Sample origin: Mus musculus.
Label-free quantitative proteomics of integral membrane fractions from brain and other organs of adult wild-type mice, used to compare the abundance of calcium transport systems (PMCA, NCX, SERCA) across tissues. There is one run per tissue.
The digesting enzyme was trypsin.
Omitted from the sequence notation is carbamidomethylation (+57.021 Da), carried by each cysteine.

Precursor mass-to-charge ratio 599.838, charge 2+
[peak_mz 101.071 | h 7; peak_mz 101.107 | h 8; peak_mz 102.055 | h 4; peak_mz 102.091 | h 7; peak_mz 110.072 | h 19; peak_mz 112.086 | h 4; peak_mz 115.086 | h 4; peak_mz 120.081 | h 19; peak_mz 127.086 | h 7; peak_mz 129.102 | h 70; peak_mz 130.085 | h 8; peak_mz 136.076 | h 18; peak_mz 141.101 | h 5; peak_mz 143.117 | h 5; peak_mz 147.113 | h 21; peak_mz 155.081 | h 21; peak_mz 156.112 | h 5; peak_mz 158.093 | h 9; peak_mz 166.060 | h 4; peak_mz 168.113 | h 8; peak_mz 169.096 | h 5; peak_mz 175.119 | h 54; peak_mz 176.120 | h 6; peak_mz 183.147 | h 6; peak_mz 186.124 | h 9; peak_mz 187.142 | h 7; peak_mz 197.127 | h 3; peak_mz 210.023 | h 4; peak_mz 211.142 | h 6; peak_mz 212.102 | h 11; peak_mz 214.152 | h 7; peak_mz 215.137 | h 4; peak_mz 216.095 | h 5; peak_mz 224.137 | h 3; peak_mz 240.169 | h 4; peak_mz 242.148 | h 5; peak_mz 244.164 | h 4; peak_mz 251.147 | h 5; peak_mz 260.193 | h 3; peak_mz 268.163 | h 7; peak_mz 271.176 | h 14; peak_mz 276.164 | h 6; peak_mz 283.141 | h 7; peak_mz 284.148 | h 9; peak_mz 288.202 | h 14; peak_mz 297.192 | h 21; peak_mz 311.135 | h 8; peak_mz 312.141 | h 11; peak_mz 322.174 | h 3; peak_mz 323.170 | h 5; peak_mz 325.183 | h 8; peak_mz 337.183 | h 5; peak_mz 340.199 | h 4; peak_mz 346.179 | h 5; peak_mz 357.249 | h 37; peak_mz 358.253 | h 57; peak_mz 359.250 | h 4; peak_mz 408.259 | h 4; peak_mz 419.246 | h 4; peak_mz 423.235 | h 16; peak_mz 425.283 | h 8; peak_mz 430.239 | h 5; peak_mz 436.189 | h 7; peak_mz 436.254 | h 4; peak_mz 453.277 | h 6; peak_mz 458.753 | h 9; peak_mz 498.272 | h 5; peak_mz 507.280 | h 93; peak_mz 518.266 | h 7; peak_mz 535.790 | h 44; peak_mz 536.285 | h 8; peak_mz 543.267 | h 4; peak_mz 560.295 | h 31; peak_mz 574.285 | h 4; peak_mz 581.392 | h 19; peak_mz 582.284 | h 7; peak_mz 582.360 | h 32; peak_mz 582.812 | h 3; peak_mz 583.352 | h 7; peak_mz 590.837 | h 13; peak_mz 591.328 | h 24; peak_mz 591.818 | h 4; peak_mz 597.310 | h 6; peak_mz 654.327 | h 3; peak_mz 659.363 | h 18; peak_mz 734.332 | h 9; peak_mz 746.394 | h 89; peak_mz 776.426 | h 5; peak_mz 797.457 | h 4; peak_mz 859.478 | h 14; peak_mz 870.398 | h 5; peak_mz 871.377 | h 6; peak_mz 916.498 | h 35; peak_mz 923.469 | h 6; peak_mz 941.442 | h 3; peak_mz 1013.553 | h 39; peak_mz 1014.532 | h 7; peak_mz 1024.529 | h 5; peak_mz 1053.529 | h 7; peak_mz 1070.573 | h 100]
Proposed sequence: KGPGISVHFTR - 0.99
Matched intensity: 55%
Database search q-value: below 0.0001
Protein match: Cytochrome P450 7B1 (Cyp7b1, Q60991)
Location: 331-341
Neutral mass: 1197.661 Da
Fragment ions: 101.11: a_1 | 110.07: Imm-H | 112.09: Imm-R-NH3 | 120.08: Imm-F | 127.09: internal-GP-CO | 155.08: internal-GP | 158.09: y_1-NH3 | 168.11: b_2-H2O | 169.10: b_2-NH3 | 175.12: y_1 | 176.12: y_1 iso1 | 186.12: b_2 | 212.10: internal-GPG | 276.16: y_2 | 323.17: b_4-NH3 | 340.20: b_4 | 423.24: y_3 | 430.24: y_7++ | 436.25: b_5-NH3 | 453.28: b_5 | 458.75: y_8++ | 498.27: y_9-H2O++ | 507.28: y_9++ | 535.79: y_10++ | 543.27: y_4-NH3 | 560.30: y_4 | 590.84: prec-H2O++ | 591.33: prec-NH3++ | 659.36: y_5 | 746.39: y_6 | 859.48: y_7 | 916.50: y_8 | 1013.55: y_9 | 1070.57: y_10